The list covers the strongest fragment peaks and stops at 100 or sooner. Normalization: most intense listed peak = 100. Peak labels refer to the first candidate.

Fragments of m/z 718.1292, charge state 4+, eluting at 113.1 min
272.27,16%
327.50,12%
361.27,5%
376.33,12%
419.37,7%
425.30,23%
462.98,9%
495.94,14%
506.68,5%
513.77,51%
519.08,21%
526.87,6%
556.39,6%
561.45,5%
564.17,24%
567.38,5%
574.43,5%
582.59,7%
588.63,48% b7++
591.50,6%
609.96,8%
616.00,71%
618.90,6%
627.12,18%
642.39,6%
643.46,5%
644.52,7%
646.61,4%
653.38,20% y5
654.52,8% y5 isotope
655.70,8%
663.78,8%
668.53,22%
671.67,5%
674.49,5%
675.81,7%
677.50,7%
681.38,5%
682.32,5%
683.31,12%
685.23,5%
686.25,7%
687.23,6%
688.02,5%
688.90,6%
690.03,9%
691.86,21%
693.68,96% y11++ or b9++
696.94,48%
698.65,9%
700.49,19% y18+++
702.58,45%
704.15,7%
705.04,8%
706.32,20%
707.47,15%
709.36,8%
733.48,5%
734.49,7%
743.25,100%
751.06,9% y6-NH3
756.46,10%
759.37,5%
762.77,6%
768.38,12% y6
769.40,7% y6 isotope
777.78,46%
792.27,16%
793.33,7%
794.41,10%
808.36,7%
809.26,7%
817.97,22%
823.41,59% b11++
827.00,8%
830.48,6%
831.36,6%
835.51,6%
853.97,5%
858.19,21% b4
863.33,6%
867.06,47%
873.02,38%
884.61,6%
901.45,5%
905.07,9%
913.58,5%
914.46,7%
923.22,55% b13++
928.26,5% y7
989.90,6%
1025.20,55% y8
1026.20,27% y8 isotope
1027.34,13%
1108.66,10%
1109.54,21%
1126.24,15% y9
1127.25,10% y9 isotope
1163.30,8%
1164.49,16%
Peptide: [TMT6plex]-K[TMT6plex]SPSPGYPLVC[Carbamidomethyl]VTPC[Carbamidomethyl]DPHFPR
Assignment confidence: confident
PTMs: a TMT 6/10/11-plex tag on the N-terminus, a TMT 6/10/11-plex tag on K1, carbamidomethylation on C11 and carbamidomethylation on C15
Monoisotopic mass: 2868.4821 Da
Precursor error: +2.0 ppm
Cleavages seen: 9 of 20
From protein: Extracellular matrix organizing protein FRAS1 (FRAS1, Q86XX4)
Protein positions: 3184-3204
Order not fixed by the main ion series: K1-P3, P5-Y7, P8-C11, P17-R21

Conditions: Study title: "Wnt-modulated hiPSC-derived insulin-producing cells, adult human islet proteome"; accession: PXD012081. The material is from Homo sapiens. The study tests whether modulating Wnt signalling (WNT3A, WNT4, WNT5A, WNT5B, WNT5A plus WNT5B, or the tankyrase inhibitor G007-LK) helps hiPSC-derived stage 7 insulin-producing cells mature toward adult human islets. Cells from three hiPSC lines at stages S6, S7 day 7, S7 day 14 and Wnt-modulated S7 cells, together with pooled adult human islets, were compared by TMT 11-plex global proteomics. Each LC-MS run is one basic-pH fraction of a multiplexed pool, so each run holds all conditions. Conditions of this sample: run type: fraction series; material: hiPSC-derived pancreatic endocrine cells and adult pancreatic islets (mixed in TMT pool); extract: basic pH reversed-phase peptide fraction. Protein digestion was performed with trypsin. MS2 spectra: CID, acquired on Orbitrap Fusion. Fragments were measured at unit resolution, so match them within 0.5 m/z.